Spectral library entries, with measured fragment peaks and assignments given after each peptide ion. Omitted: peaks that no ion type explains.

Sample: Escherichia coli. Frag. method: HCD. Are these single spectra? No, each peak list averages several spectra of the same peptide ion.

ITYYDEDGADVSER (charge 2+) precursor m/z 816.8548
136.075	999	imm. Y
175.119	229	y1
187.144	177	a2
197.128	163	b2-H2O
215.139	143	b2
237.123	172	internal TY-CO
265.118	81	internal TY
279.097	43	internal YD
299.138	231	internal YY-CO
304.161	23	y2
327.133	55	internal YY
360.191	166	b3-H2O
391.193	115	y3
442.159	71	internal YYD
490.261	218	y4
605.288	71	y5
676.325	33	y6
733.346	309	y7
848.372	170	y8
959.404	36	y9-H2O
977.415	180	y9
1092.442	347	y10
1255.505	245	y11
1418.569	131	y12
Assignment confidence: 0.99